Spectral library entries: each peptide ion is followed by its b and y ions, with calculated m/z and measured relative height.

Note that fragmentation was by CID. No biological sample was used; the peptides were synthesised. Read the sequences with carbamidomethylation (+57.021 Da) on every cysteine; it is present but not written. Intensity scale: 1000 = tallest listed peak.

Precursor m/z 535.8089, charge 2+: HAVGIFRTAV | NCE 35
189.123 | 2 y2+; 209.103 | 572 b2+; 290.171 | 396 y3+; 297.174 | 1 y5++
308.172 | 160 b3+; 313.176 | 4 b6++; 365.193 | 33 b4+; 382.227 | 4 y7++
391.227 | 46 b7++; 441.751 | 46 b8++; 446.272 | 42 y4+; 467.279 | 3 y9++
477.269 | 385 b9++; 478.277 | 113 b5+; 593.341 | 184 y5+; 625.346 | 25 b6+
706.425 | 66 y6+; 763.446 | 728 y7+; 781.447 | 11 b7+; 862.515 | 1000 y8+
882.494 | 4 b8+; 933.552 | 256 y9+; 953.532 | 7 b9+

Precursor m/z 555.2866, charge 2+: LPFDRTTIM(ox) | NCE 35
166.053 | 191 y1+; 211.144 | 35 b2+; 279.137 | 145 y2+; 315.174 | 1 b5++
319.171 | 3 y5++; 358.213 | 13 b3+; 365.698 | 15 b6++; 380.185 | 16 y3+
416.222 | 29 b7++; 450.218 | 97 y7++; 472.764 | 159 b8++; 473.239 | 96 b4+
481.233 | 54 y4+; 498.745 | 1000 y8++; 629.341 | 25 b5+; 637.334 | 51 y5+
730.388 | 679 b6+; 752.361 | 72 y6+; 831.436 | 254 b7+; 899.429 | 231 y7+
944.520 | 269 b8+; 996.482 | 46 y8+

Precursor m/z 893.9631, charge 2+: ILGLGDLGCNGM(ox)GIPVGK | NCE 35
284.197 | 14 b3+; 303.203 | 22 y3+; 397.281 | 24 b4+; 400.255 | 1000 y4+
454.302 | 14 b5+; 513.340 | 24 y5+; 524.749 | 14 y10++; 553.260 | 7 y11++
569.329 | 49 b6+; 570.361 | 76 y6+; 609.802 | 12 y12++; 667.316 | 3 y13++
682.413 | 79 b7+; 717.396 | 13 y7+; 739.435 | 30 b8+; 752.368 | 29 y15++
774.418 | 47 y8+; 780.879 | 232 y16++; 888.461 | 3 y9+; 899.466 | 3 b9+
1013.508 | 26 b10+; 1048.491 | 52 y10+; 1070.530 | 20 b11+; 1105.513 | 203 y11+
1217.565 | 39 b12+; 1218.597 | 115 y12+; 1274.587 | 27 b13+; 1333.624 | 33 y13+
1387.671 | 829 b14+; 1390.645 | 108 y14+; 1484.724 | 7 b15+; 1503.729 | 5 y15+
1560.751 | 11 y16+; 1583.792 | 102 b16+; 1640.813 | 13 b17+

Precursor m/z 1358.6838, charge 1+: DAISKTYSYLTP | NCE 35
387.187 | 7 b4+; 515.282 | 119 b5+; 580.298 | 94 y5+; 616.330 | 257 b6+
743.361 | 54 y6+; 779.393 | 237 b7+; 844.409 | 664 y7+; 866.425 | 197 b8+
972.504 | 34 y8+; 1029.489 | 295 b9+; 1059.536 | 117 y9+; 1142.573 | 411 b10+
1172.620 | 57 y10+; 1243.620 | 1000 b11+; 1243.657 | 1000 y11+

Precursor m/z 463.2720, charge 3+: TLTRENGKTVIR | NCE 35
144.605 | 1 y2++; 175.119 | 103 y1+; 194.139 | 9 y3++; 215.139 | 100 b2+
244.663 | 13 y4++; 288.203 | 48 y2+; 301.169 | 14 b5++; 308.711 | 27 y5++
316.187 | 18 b3+; 337.221 | 34 y6++; 358.190 | 28 b6++; 386.701 | 40 b7++
387.271 | 174 y3+; 394.243 | 177 y7++; 450.749 | 878 b8++; 472.288 | 17 b4+
488.319 | 414 y4+; 501.272 | 77 b9++; 536.815 | 201 y9++; 587.339 | 1000 y10++
601.330 | 117 b5+; 616.414 | 71 y5+; 643.881 | 119 y11++; 673.436 | 24 y6+
715.373 | 34 b6+; 772.395 | 38 b7+; 787.478 | 5 y7+; 900.490 | 24 b8+
916.521 | 5 y8+; 1001.537 | 1 b9+

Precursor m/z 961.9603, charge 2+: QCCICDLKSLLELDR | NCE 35
289.096 | 12 b2+; 290.146 | 25 y2+; 403.230 | 191 y3+; 423.240 | 1 y7++
449.127 | 43 b3+; 487.287 | 3 y8++; 532.273 | 244 y4+; 562.211 | 53 b4+
583.244 | 4 b9++; 601.343 | 6 y10++; 645.357 | 280 y5+; 681.358 | 88 y11++
696.328 | 2 b11++; 722.242 | 13 b5+; 737.900 | 34 y12++; 758.441 | 229 y6+
760.849 | 7 b12++; 817.916 | 239 y13++; 837.269 | 110 b6+; 845.473 | 970 y7+
897.931 | 98 y14++; 950.353 | 39 b7+; 973.568 | 383 y8+; 1078.448 | 34 b8+
1086.652 | 1000 y9+; 1165.480 | 26 b9+; 1201.679 | 250 y10+; 1278.564 | 48 b10+
1361.709 | 406 y11+; 1391.648 | 58 b11+; 1474.793 | 101 y12+; 1520.691 | 46 b12+
1633.775 | 20 b13+; 1634.824 | 97 y13+; 1748.802 | 96 b14+; 1794.855 | 2 y14+

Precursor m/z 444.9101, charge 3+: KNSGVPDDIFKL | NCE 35
130.602 | 1 y2++; 132.102 | 15 y1+; 165.592 | 1 b3++; 194.103 | 1 b4++
204.136 | 1 y3++; 243.637 | 22 b5++; 260.197 | 36 y2+; 260.678 | 36 y4++
292.164 | 13 b6++; 318.192 | 29 y5++; 330.177 | 10 b3+; 349.677 | 11 b7++
387.199 | 56 b4+; 407.190 | 239 b8++; 407.265 | 239 y3+; 424.232 | 1000 y7++
463.733 | 116 b9++; 486.267 | 554 b5+; 502.277 | 4 y9++; 520.349 | 34 y4+
537.267 | 24 b10++; 545.793 | 6 y10++; 583.320 | 2 b6+; 601.314 | 166 b11++
602.814 | 7 y11++; 635.376 | 43 y5+; 698.347 | 20 b7+; 750.403 | 15 y6+
813.374 | 42 b8+; 847.456 | 35 y7+; 926.458 | 4 b9+; 1003.546 | 1 y9+
1073.526 | 12 b10+; 1090.578 | 1 y10+

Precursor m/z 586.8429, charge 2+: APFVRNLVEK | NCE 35
169.097 | 7 b2+; 276.155 | 186 y2+; 286.171 | 1 b5++; 301.679 | 2 y5++
316.166 | 39 b3+; 343.193 | 5 b6++; 375.224 | 90 y3+; 399.735 | 78 b7++
415.234 | 17 b4+; 429.264 | 17 y7++; 449.269 | 48 b8++; 488.308 | 27 y4+
502.798 | 142 y8++; 513.790 | 88 b9++; 551.324 | 593 y9++; 571.335 | 79 b5+
602.351 | 44 y5+; 685.378 | 48 b6+; 758.452 | 95 y6+; 798.462 | 247 b7+
857.520 | 117 y7+; 897.531 | 1000 b8+; 1004.589 | 134 y8+; 1026.573 | 636 b9+
1101.641 | 12 y9+

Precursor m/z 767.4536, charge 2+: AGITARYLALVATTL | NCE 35
233.150 | 31 y2+; 242.150 | 3 b3+; 334.197 | 43 y3+; 343.198 | 10 b4+
367.203 | 8 b7++; 405.234 | 160 y4+; 414.235 | 2 b5+; 423.745 | 3 b8++
459.264 | 11 b9++; 504.303 | 122 y5+; 515.806 | 49 b10++; 565.340 | 200 b11++
570.336 | 20 b6+; 600.859 | 170 b12++; 617.387 | 96 y6+; 651.382 | 209 b13++
688.424 | 70 y7+; 701.906 | 175 b14++; 703.424 | 6 y13++; 733.399 | 15 b7+
801.508 | 11 y8+; 846.483 | 106 b8+; 917.520 | 115 b9+; 964.571 | 11 y9+
1030.604 | 308 b10+; 1120.672 | 12 y10+; 1129.673 | 1000 b11+; 1191.710 | 8 y11+
1200.710 | 145 b12+; 1292.757 | 1 y12+; 1301.758 | 47 b13+; 1402.805 | 3 b14+
1405.841 | 1 y13+

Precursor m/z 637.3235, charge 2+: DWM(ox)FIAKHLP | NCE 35
229.155 | 14 y2+; 283.176 | 1 y5++; 302.114 | 19 b2+; 366.214 | 10 y3+
413.253 | 2 y7++; 449.149 | 30 b3+; 454.720 | 6 b7++; 486.770 | 24 y8++
494.309 | 16 y4+; 523.250 | 187 b8++; 579.792 | 1000 b9++; 579.810 | 1000 y9++
596.217 | 37 b4+; 678.430 | 12 y6+; 709.301 | 32 b5+; 780.339 | 26 b6+
825.498 | 22 y7+; 908.433 | 5 b7+; 972.534 | 8 y8+; 1045.492 | 23 b8+
1158.576 | 40 b9+; 1158.613 | 40 y9+